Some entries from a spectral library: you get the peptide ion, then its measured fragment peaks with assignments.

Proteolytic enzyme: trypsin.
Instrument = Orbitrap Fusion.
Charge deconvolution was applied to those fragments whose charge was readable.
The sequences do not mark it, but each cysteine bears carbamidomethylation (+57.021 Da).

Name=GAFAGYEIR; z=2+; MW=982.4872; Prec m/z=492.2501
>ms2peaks
101.0710 (0.04) "a2",
103.0541 (0.03),
110.0712 (0.02),
120.0808 (1.00) "imm F",
129.0658 (0.03) "b2",
129.1019 (0.04),
130.0654 (0.01),
136.0755 (0.06) "imm Y",
143.1187 (0.02),
147.1124 (0.02),
158.0913 (0.01) "y1-NH3",
175.1193 (0.07) "y1",
176.0198 (0.02),
178.0532 (0.02),
191.1181 (0.11) "int(AF-CO)",
193.0965 (0.01) "int(GY-CO)",
207.1125 (0.03),
210.0260 (0.01),
219.1127 (0.06) "int(AF)",
220.1130 (0.02),
220.9024 (0.04),
221.0922 (0.02) "int(GY)",
231.1132 (0.02),
267.1486 (0.01),
276.1339 (0.08) "b3",
288.2030 (0.11) "y2",
302.3806 (0.01),
359.1610 (0.01),
421.9936 (0.03),
580.3049 (0.03) "y4",
635.3030 (0.01),
637.3289 (0.30) "y5",
664.3188 (0.04),
708.3657 (0.21) "y6",
764.3923 (0.02),
835.4230 (0.01),
855.4279 (0.02) "y7"
How sure: near certain